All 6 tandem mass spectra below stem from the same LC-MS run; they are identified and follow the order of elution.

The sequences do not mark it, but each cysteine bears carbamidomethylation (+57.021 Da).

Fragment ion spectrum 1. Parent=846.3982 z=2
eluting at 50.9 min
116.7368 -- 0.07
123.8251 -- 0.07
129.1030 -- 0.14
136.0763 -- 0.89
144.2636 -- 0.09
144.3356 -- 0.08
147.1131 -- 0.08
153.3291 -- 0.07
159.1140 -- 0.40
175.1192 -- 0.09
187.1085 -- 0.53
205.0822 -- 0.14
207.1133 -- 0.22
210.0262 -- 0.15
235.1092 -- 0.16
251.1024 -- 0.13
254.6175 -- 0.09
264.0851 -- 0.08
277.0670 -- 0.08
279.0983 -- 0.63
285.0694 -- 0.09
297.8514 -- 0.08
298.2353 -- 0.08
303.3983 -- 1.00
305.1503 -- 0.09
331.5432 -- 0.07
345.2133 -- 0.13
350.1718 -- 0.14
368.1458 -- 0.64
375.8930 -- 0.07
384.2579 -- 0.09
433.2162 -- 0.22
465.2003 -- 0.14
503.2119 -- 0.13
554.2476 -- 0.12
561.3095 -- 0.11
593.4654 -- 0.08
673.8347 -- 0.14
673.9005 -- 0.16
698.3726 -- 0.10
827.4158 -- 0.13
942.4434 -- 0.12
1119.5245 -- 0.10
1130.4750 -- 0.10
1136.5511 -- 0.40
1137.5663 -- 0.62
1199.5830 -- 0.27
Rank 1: SFEQGSLDEHKNGSR via the M+1 peak - 99%
Calculated monoisotopic mass: 1689.7707 Da
Intensity explained: 16%
Backbone bonds with an ion: 8 of 14
Order not shown by the fragments: S1-F2, E3-Q4, G5-L7, N12-S14
Labelled peaks:
116.7368 -- 0.07 = n/a
123.8251 -- 0.07 = n/a
129.1030 -- 0.14 = n/a
136.0763 -- 0.89 = n/a
144.2636 -- 0.09 = n/a
144.3356 -- 0.08 = n/a
147.1131 -- 0.08 = n/a
153.3291 -- 0.07 = n/a
159.1140 -- 0.40 = n/a
175.1192 -- 0.09 = y1
187.1085 -- 0.53 = n/a
205.0822 -- 0.14 = n/a
207.1133 -- 0.22 = a2
210.0262 -- 0.15 = n/a
235.1092 -- 0.16 = b2
251.1024 -- 0.13 = n/a
254.6175 -- 0.09 = n/a
264.0851 -- 0.08 = n/a
277.0670 -- 0.08 = n/a
279.0983 -- 0.63 = n/a
285.0694 -- 0.09 = n/a
297.8514 -- 0.08 = n/a
298.2353 -- 0.08 = n/a
303.3983 -- 1.00 = n/a
305.1503 -- 0.09 = n/a
331.5432 -- 0.07 = n/a
345.2133 -- 0.13 = n/a
350.1718 -- 0.14 = n/a
368.1458 -- 0.64 = n/a
375.8930 -- 0.07 = n/a
384.2579 -- 0.09 = n/a
433.2162 -- 0.22 = y4
465.2003 -- 0.14 = n/a
503.2119 -- 0.13 = n/a
554.2476 -- 0.12 = n/a
561.3095 -- 0.11 = y5
593.4654 -- 0.08 = n/a
673.8347 -- 0.14 = n/a
673.9005 -- 0.16 = n/a
698.3726 -- 0.10 = y6
827.4158 -- 0.13 = y7
942.4434 -- 0.12 = y8
1119.5245 -- 0.10 = n/a
1130.4750 -- 0.10 = b10
1136.5511 -- 0.40 = n/a
1137.5663 -- 0.62 = n/a
1199.5830 -- 0.27 = y11

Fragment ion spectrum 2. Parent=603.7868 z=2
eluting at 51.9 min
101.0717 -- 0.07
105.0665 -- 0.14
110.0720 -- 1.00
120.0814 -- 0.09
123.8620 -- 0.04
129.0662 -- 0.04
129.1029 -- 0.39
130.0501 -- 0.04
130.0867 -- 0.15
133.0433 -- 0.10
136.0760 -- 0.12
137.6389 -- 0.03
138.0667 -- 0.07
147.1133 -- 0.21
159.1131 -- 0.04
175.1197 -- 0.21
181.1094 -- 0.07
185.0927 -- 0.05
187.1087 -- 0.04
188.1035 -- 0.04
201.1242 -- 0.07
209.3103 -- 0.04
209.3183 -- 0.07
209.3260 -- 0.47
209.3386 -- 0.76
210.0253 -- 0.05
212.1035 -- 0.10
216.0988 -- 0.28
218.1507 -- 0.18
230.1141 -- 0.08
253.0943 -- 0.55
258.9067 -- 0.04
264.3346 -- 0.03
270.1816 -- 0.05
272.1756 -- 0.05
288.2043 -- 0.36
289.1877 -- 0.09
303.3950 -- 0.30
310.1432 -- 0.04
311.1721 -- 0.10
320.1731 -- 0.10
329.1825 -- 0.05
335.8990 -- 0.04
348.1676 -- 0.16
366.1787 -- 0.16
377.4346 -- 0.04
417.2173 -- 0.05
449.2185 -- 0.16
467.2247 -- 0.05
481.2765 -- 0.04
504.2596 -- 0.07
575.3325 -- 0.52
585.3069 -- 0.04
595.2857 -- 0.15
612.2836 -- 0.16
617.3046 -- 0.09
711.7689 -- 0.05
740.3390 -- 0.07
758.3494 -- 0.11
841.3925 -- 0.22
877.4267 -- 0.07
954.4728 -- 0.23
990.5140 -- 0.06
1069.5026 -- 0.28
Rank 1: HDITQYCAAK - 99%
Calculated monoisotopic mass: 1205.5499 Da
Mass error: +7.6 ppm
Intensity explained: 51%
Backbone bonds with an ion: 9 of 9
Protein match: Catalase (Cat, P17336)
Order not shown by the fragments: none
Labelled peaks:
101.0717 -- 0.07 = immonium Q
105.0665 -- 0.14 = n/a
110.0720 -- 1.00 = immonium H
120.0814 -- 0.09 = n/a
123.8620 -- 0.04 = n/a
129.0662 -- 0.04 = n/a
129.1029 -- 0.39 = y1-H2O
130.0501 -- 0.04 = n/a
130.0867 -- 0.15 = y1-NH3
133.0433 -- 0.10 = immonium C(cam)
136.0760 -- 0.12 = immonium Y
137.6389 -- 0.03 = n/a
138.0667 -- 0.07 = n/a
147.1133 -- 0.21 = y1
159.1131 -- 0.04 = n/a
175.1197 -- 0.21 = n/a
181.1094 -- 0.07 = n/a
185.0927 -- 0.05 = n/a
187.1087 -- 0.04 = n/a
188.1035 -- 0.04 = n/a
201.1242 -- 0.07 = y2-NH3
209.3103 -- 0.04 = n/a
209.3183 -- 0.07 = n/a
209.3260 -- 0.47 = n/a
209.3386 -- 0.76 = n/a
210.0253 -- 0.05 = n/a
212.1035 -- 0.10 = int(TQ-H2O)
216.0988 -- 0.28 = n/a
218.1507 -- 0.18 = y2
230.1141 -- 0.08 = int(TQ)
253.0943 -- 0.55 = b2
258.9067 -- 0.04 = n/a
264.3346 -- 0.03 = n/a
270.1816 -- 0.05 = n/a
272.1756 -- 0.05 = n/a
288.2043 -- 0.36 = n/a
289.1877 -- 0.09 = y3
303.3950 -- 0.30 = n/a
310.1432 -- 0.04 = n/a
311.1721 -- 0.10 = n/a
320.1731 -- 0.10 = n/a
329.1825 -- 0.05 = n/a
335.8990 -- 0.04 = n/a
348.1676 -- 0.16 = b3-H2O
366.1787 -- 0.16 = b3
377.4346 -- 0.04 = n/a
417.2173 -- 0.05 = n/a
449.2185 -- 0.16 = y4
467.2247 -- 0.05 = b4
481.2765 -- 0.04 = n/a
504.2596 -- 0.07 = n/a
575.3325 -- 0.52 = n/a
585.3069 -- 0.04 = n/a
595.2857 -- 0.15 = b5
612.2836 -- 0.16 = y5
617.3046 -- 0.09 = n/a
711.7689 -- 0.05 = n/a
740.3390 -- 0.07 = y6
758.3494 -- 0.11 = b6
841.3925 -- 0.22 = y7
877.4267 -- 0.07 = n/a
954.4728 -- 0.23 = y8
990.5140 -- 0.06 = n/a
1069.5026 -- 0.28 = y9

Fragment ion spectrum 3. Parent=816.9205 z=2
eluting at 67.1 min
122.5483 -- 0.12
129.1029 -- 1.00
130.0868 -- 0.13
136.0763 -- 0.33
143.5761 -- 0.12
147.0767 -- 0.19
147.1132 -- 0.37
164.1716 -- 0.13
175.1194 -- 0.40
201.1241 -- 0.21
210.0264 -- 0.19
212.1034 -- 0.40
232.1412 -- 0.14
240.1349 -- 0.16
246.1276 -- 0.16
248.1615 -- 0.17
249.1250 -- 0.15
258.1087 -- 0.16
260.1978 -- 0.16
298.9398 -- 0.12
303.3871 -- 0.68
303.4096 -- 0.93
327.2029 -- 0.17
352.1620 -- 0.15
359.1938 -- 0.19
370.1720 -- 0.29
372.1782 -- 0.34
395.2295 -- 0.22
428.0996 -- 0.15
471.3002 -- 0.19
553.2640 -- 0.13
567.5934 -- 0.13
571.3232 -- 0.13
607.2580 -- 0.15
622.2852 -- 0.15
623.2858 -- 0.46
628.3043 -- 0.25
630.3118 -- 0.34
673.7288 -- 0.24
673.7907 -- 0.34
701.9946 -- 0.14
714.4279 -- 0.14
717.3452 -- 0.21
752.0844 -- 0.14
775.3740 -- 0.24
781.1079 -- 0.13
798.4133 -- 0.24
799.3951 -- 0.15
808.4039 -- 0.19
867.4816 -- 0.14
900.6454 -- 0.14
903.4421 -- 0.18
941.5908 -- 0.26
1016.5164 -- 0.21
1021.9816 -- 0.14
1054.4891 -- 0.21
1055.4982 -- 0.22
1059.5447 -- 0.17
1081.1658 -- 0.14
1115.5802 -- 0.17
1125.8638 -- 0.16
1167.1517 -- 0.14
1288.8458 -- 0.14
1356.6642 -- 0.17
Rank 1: KMQEVLQHQDFTK via the M+1 peak - 90%
Calculated monoisotopic mass: 1630.8137 Da
Intensity explained: 17%
Backbone bonds with an ion: 6 of 12
Protein match: AT21416p (Past1, Q8T8W3)
Order not shown by the fragments: K1-E4, L6-Q7, H8-D10
Labelled peaks:
122.5483 -- 0.12 = n/a
129.1029 -- 1.00 = y1-H2O
130.0868 -- 0.13 = y1-NH3
136.0763 -- 0.33 = n/a
143.5761 -- 0.12 = n/a
147.0767 -- 0.19 = n/a
147.1132 -- 0.37 = y1
164.1716 -- 0.13 = n/a
175.1194 -- 0.40 = n/a
201.1241 -- 0.21 = n/a
210.0264 -- 0.19 = n/a
212.1034 -- 0.40 = n/a
232.1412 -- 0.14 = n/a
240.1349 -- 0.16 = n/a
246.1276 -- 0.16 = n/a
248.1615 -- 0.17 = y2
249.1250 -- 0.15 = n/a
258.1087 -- 0.16 = n/a
260.1978 -- 0.16 = n/a
298.9398 -- 0.12 = n/a
303.3871 -- 0.68 = n/a
303.4096 -- 0.93 = n/a
327.2029 -- 0.17 = n/a
352.1620 -- 0.15 = n/a
359.1938 -- 0.19 = n/a
370.1720 -- 0.29 = n/a
372.1782 -- 0.34 = n/a
395.2295 -- 0.22 = y3
428.0996 -- 0.15 = n/a
471.3002 -- 0.19 = n/a
553.2640 -- 0.13 = n/a
567.5934 -- 0.13 = n/a
571.3232 -- 0.13 = n/a
607.2580 -- 0.15 = n/a
622.2852 -- 0.15 = n/a
623.2858 -- 0.46 = n/a
628.3043 -- 0.25 = n/a
630.3118 -- 0.34 = n/a
673.7288 -- 0.24 = n/a
673.7907 -- 0.34 = n/a
701.9946 -- 0.14 = n/a
714.4279 -- 0.14 = n/a
717.3452 -- 0.21 = n/a
752.0844 -- 0.14 = n/a
775.3740 -- 0.24 = y6
781.1079 -- 0.13 = n/a
798.4133 -- 0.24 = n/a
799.3951 -- 0.15 = n/a
808.4039 -- 0.19 = n/a
867.4816 -- 0.14 = n/a
900.6454 -- 0.14 = n/a
903.4421 -- 0.18 = n/a
941.5908 -- 0.26 = n/a
1016.5164 -- 0.21 = y8
1021.9816 -- 0.14 = n/a
1054.4891 -- 0.21 = n/a
1055.4982 -- 0.22 = n/a
1059.5447 -- 0.17 = n/a
1081.1658 -- 0.14 = n/a
1115.5802 -- 0.17 = y9
1125.8638 -- 0.16 = n/a
1167.1517 -- 0.14 = n/a
1288.8458 -- 0.14 = n/a
1356.6642 -- 0.17 = n/a

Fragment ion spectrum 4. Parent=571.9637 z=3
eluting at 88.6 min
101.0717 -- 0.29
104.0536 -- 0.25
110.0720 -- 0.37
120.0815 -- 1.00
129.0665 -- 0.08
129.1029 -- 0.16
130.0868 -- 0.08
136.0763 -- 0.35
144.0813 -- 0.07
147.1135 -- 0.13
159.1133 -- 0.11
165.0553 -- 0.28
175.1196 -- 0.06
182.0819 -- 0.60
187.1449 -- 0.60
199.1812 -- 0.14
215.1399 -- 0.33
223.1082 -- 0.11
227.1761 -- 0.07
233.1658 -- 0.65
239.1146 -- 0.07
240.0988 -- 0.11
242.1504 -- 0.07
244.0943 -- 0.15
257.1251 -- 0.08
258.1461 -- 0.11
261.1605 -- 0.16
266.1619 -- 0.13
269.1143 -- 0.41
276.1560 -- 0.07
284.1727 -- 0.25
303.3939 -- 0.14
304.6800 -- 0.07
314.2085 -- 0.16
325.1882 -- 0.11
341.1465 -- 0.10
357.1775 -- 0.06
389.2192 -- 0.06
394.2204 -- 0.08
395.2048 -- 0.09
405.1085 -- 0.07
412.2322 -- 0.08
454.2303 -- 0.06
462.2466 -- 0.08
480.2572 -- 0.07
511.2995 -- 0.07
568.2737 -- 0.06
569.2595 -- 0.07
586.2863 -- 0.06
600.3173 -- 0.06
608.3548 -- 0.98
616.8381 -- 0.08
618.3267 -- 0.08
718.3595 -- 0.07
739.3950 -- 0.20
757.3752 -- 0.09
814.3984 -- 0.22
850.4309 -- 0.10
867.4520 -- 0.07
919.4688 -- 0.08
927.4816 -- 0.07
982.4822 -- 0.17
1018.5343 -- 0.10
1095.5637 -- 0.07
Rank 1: FLQQTLDQMPVQHK via the M+1 peak - 85% or something else - 15%
Calculated monoisotopic mass: 1711.8716 Da
Intensity explained: 64%
Backbone bonds with an ion: 11 of 13
Protein match: Mitochondrial proton/calcium exchanger protein (Letm1, P91927)
Order not shown by the fragments: F1-L2, Q4-T5
Labelled peaks:
101.0717 -- 0.29 = immonium Q
104.0536 -- 0.25 = immonium M
110.0720 -- 0.37 = immonium H
120.0815 -- 1.00 = immonium F
129.0665 -- 0.08 = n/a
129.1029 -- 0.16 = y1-H2O
130.0868 -- 0.08 = y1-NH3
136.0763 -- 0.35 = n/a
144.0813 -- 0.07 = n/a
147.1135 -- 0.13 = y1
159.1133 -- 0.11 = n/a
165.0553 -- 0.28 = n/a
175.1196 -- 0.06 = n/a
182.0819 -- 0.60 = n/a
187.1449 -- 0.60 = int(TL-CO)
199.1812 -- 0.14 = n/a
215.1399 -- 0.33 = int(TL)
223.1082 -- 0.11 = n/a
227.1761 -- 0.07 = n/a
233.1658 -- 0.65 = a2
239.1146 -- 0.07 = n/a
240.0988 -- 0.11 = n/a
242.1504 -- 0.07 = int(LQ)
244.0943 -- 0.15 = int(DQ)
257.1251 -- 0.08 = int(QQ)
258.1461 -- 0.11 = n/a
261.1605 -- 0.16 = b2
266.1619 -- 0.13 = y2-H2O
269.1143 -- 0.41 = n/a
276.1560 -- 0.07 = n/a
284.1727 -- 0.25 = y2
303.3939 -- 0.14 = n/a
304.6800 -- 0.07 = y5(2+)
314.2085 -- 0.16 = n/a
325.1882 -- 0.11 = int(PVQ)
341.1465 -- 0.10 = n/a
357.1775 -- 0.06 = int(LDQ)
389.2192 -- 0.06 = b3
394.2204 -- 0.08 = y3-H2O
395.2048 -- 0.09 = y3-NH3
405.1085 -- 0.07 = n/a
412.2322 -- 0.08 = y3
454.2303 -- 0.06 = n/a
462.2466 -- 0.08 = int(PVQH)
480.2572 -- 0.07 = n/a
511.2995 -- 0.07 = y4
568.2737 -- 0.06 = n/a
569.2595 -- 0.07 = n/a
586.2863 -- 0.06 = n/a
600.3173 -- 0.06 = b5-H2O
608.3548 -- 0.98 = y5
616.8381 -- 0.08 = n/a
618.3267 -- 0.08 = b5
718.3595 -- 0.07 = y12-NH3(2+)
739.3950 -- 0.20 = y6
757.3752 -- 0.09 = n/a
814.3984 -- 0.22 = n/a
850.4309 -- 0.10 = y7-NH3
867.4520 -- 0.07 = y7
919.4688 -- 0.08 = n/a
927.4816 -- 0.07 = n/a
982.4822 -- 0.17 = y8
1018.5343 -- 0.10 = n/a
1095.5637 -- 0.07 = y9

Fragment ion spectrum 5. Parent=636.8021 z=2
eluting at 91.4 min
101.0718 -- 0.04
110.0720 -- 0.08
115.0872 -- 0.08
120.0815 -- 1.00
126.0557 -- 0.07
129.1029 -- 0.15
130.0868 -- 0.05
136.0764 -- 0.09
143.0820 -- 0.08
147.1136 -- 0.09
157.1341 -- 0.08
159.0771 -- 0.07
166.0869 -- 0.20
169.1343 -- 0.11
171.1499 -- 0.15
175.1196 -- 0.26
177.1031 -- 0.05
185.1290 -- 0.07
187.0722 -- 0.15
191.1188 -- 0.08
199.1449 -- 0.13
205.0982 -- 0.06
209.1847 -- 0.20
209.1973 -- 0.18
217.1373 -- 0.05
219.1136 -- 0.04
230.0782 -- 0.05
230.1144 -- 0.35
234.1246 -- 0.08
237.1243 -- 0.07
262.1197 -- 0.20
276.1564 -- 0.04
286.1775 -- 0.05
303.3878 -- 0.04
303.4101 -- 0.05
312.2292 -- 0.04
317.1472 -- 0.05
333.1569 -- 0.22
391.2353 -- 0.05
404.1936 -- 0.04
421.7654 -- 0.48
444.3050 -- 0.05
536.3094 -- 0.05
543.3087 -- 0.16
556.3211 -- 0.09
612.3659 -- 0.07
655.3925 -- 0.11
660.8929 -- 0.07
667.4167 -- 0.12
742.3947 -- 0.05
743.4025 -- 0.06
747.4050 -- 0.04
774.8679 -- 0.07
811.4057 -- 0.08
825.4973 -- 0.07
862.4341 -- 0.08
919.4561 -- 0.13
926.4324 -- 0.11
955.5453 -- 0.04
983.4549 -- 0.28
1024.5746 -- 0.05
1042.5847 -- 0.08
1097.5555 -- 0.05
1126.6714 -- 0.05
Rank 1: AAFGN(+0.98)GAM(+15.99)FIEK - 90%
Calculated monoisotopic mass: 1271.5856 Da
Mass error: +3.2 ppm
Intensity explained: 31%
Backbone bonds with an ion: 7 of 11
Protein match: Pyruvate carboxylase (Pcb, Q0E9E2)
Order not shown by the fragments: G6-M8, F9-I10
Labelled peaks:
101.0718 -- 0.04 = n/a
110.0720 -- 0.08 = n/a
115.0872 -- 0.08 = a2
120.0815 -- 1.00 = immonium F
126.0557 -- 0.07 = n/a
129.1029 -- 0.15 = y1-H2O
130.0868 -- 0.05 = y1-NH3
136.0764 -- 0.09 = n/a
143.0820 -- 0.08 = b2
147.1136 -- 0.09 = y1
157.1341 -- 0.08 = n/a
159.0771 -- 0.07 = n/a
166.0869 -- 0.20 = n/a
169.1343 -- 0.11 = n/a
171.1499 -- 0.15 = n/a
175.1196 -- 0.26 = n/a
177.1031 -- 0.05 = n/a
185.1290 -- 0.07 = n/a
187.0722 -- 0.15 = n/a
191.1188 -- 0.08 = n/a
199.1449 -- 0.13 = n/a
205.0982 -- 0.06 = n/a
209.1847 -- 0.20 = n/a
209.1973 -- 0.18 = n/a
217.1373 -- 0.05 = n/a
219.1136 -- 0.04 = n/a
230.0782 -- 0.05 = int(GN(+0.98)G)
230.1144 -- 0.35 = n/a
234.1246 -- 0.08 = n/a
237.1243 -- 0.07 = n/a
262.1197 -- 0.20 = n/a
276.1564 -- 0.04 = y2
286.1775 -- 0.05 = n/a
303.3878 -- 0.04 = n/a
303.4101 -- 0.05 = n/a
312.2292 -- 0.04 = n/a
317.1472 -- 0.05 = n/a
333.1569 -- 0.22 = n/a
391.2353 -- 0.05 = n/a
404.1936 -- 0.04 = n/a
421.7654 -- 0.48 = n/a
444.3050 -- 0.05 = n/a
536.3094 -- 0.05 = y4
543.3087 -- 0.16 = n/a
556.3211 -- 0.09 = n/a
612.3659 -- 0.07 = n/a
655.3925 -- 0.11 = n/a
660.8929 -- 0.07 = n/a
667.4167 -- 0.12 = n/a
742.3947 -- 0.05 = n/a
743.4025 -- 0.06 = n/a
747.4050 -- 0.04 = y7-CH4SO
774.8679 -- 0.07 = n/a
811.4057 -- 0.08 = y7
825.4973 -- 0.07 = n/a
862.4341 -- 0.08 = y8-CH4SO
919.4561 -- 0.13 = y9-CH4SO
926.4324 -- 0.11 = y8
955.5453 -- 0.04 = n/a
983.4549 -- 0.28 = y9
1024.5746 -- 0.05 = n/a
1042.5847 -- 0.08 = n/a
1097.5555 -- 0.05 = n/a
1126.6714 -- 0.05 = n/a

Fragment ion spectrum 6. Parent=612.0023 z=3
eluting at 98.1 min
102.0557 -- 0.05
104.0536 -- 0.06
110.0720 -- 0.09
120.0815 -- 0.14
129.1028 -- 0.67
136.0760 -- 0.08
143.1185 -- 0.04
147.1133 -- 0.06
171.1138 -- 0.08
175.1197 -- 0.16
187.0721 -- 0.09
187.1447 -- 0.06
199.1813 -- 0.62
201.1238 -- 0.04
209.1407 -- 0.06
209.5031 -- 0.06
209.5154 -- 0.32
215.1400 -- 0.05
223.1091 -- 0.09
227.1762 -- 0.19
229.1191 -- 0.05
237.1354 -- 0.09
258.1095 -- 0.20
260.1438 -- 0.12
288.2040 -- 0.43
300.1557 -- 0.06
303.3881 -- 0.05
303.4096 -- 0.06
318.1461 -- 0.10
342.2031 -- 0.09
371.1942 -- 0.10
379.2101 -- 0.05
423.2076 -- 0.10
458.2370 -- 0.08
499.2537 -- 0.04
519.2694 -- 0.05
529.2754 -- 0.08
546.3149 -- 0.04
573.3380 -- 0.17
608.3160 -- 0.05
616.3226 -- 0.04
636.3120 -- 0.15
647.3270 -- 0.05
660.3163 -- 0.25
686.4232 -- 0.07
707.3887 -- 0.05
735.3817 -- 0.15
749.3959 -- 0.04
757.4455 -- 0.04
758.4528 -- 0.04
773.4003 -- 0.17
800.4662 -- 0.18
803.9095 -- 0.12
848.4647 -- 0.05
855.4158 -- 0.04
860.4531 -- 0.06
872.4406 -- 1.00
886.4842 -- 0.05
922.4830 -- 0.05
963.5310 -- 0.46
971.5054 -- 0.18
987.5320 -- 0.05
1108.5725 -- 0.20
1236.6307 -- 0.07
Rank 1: ILDAALQHVPQQGWTR via the M+1 peak - 99%
Calculated monoisotopic mass: 1831.9693 Da
Intensity explained: 39%
Backbone bonds with an ion: 10 of 15
Protein match: Ubiquinone biosynthesis protein COQ9, mitochondrial (Coq9, Q8MKN0)
Order not shown by the fragments: A4-L6, P10-Q11, G13-T15
Labelled peaks:
102.0557 -- 0.05 = n/a
104.0536 -- 0.06 = n/a
110.0720 -- 0.09 = immonium H
120.0815 -- 0.14 = n/a
129.1028 -- 0.67 = n/a
136.0760 -- 0.08 = n/a
143.1185 -- 0.04 = n/a
147.1133 -- 0.06 = n/a
171.1138 -- 0.08 = n/a
175.1197 -- 0.16 = y1
187.0721 -- 0.09 = n/a
187.1447 -- 0.06 = n/a
199.1813 -- 0.62 = a2
201.1238 -- 0.04 = n/a
209.1407 -- 0.06 = n/a
209.5031 -- 0.06 = n/a
209.5154 -- 0.32 = n/a
215.1400 -- 0.05 = n/a
223.1091 -- 0.09 = n/a
227.1762 -- 0.19 = b2
229.1191 -- 0.05 = n/a
237.1354 -- 0.09 = n/a
258.1095 -- 0.20 = int(DAA)
260.1438 -- 0.12 = n/a
288.2040 -- 0.43 = n/a
300.1557 -- 0.06 = int(LDA)
303.3881 -- 0.05 = n/a
303.4096 -- 0.06 = n/a
318.1461 -- 0.10 = n/a
342.2031 -- 0.09 = b3
371.1942 -- 0.10 = int(LDAA)
379.2101 -- 0.05 = int(LQH)
423.2076 -- 0.10 = n/a
458.2370 -- 0.08 = n/a
499.2537 -- 0.04 = n/a
519.2694 -- 0.05 = y4
529.2754 -- 0.08 = n/a
546.3149 -- 0.04 = n/a
573.3380 -- 0.17 = n/a
608.3160 -- 0.05 = n/a
616.3226 -- 0.04 = n/a
636.3120 -- 0.15 = n/a
647.3270 -- 0.05 = y5
660.3163 -- 0.25 = n/a
686.4232 -- 0.07 = n/a
707.3887 -- 0.05 = n/a
735.3817 -- 0.15 = n/a
749.3959 -- 0.04 = n/a
757.4455 -- 0.04 = n/a
758.4528 -- 0.04 = n/a
773.4003 -- 0.17 = n/a
800.4662 -- 0.18 = n/a
803.9095 -- 0.12 = y14(2+)
848.4647 -- 0.05 = n/a
855.4158 -- 0.04 = y7-NH3
860.4531 -- 0.06 = y15(2+)
872.4406 -- 1.00 = y7
886.4842 -- 0.05 = n/a
922.4830 -- 0.05 = n/a
963.5310 -- 0.46 = n/a
971.5054 -- 0.18 = y8
987.5320 -- 0.05 = n/a
1108.5725 -- 0.20 = y9
1236.6307 -- 0.07 = y10

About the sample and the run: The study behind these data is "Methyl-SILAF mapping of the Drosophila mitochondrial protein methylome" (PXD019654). The sample was sourced from Drosophila melanogaster. enzyme=trypsin. Fragmented by HCD.